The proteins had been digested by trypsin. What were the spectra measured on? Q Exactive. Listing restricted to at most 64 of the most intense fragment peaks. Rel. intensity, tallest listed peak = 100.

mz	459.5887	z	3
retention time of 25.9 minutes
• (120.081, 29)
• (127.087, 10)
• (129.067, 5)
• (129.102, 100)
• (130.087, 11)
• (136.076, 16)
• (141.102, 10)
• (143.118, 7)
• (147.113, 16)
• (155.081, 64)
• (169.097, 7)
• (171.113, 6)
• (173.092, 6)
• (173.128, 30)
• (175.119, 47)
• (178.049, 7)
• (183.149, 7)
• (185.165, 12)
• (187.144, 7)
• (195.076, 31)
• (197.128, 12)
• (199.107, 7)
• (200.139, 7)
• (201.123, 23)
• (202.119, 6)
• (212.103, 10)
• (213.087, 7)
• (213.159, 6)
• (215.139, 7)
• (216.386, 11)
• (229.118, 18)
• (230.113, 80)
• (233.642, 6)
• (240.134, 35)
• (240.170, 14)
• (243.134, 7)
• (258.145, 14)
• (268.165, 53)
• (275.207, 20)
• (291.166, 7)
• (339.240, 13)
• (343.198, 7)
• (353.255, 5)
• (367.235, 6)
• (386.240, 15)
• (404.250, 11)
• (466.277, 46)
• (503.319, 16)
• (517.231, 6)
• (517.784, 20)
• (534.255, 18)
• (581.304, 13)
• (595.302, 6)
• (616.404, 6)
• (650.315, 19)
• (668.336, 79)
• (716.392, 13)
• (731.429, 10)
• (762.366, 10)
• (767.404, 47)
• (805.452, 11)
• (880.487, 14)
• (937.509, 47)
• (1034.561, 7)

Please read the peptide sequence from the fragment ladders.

Taking the precursor at m/z 459.5887 with its charge of 3+, we get a neutral mass of 1375.744 Da.

y ions read from the C-terminal end; the starting point is water plus a proton (19.018):
y1 175.119: +156.101 = R
y3 466.277: +291.158 = a mass that would fit K + Y
y4 581.304: +115.027 = D
y5 668.336: +87.032 = S
y6 767.404: +99.068 = V
y7 880.487: +113.083 = L/I
y8 937.509: +57.022 = G
y9 1034.561: +97.052 = P
From the last y ion up to MH+: 342.19 = a mass that would fit R + W

b ions: N-terminus first, starting mass one proton (1.007):
b2 230.113: +229.106 = a mass that would fit Q + T
b3 343.198: +113.085 = L/I

That gives [229.106]LPGLVSD[291.158]R; these steps do not settle the rest. L = Leu or Ile.

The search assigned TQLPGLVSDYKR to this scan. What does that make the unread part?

The gap of 229.106 is TQ, calculated 229.106.
The gap of 291.158 is YK, calculated 291.158.
Its calculated mass is 1375.746 Da, and the precursor gives 1375.744.

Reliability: 0.99
Peak identities: 136.076 imm Y | 175.119 y1 | 202.119 a2 | 212.103 b2-H2O | 213.087 b2-NH3 | 230.113 b2 | 233.642 y3²⁺ | 268.165 internal-LPG | 343.198 b3 | 367.235 internal-PGLV | 466.277 y3 | 517.784 y9²⁺ | 581.304 y4 | 668.336 y5 | 767.404 y6 | 880.487 y7 | 937.509 y8 | 1034.561 y9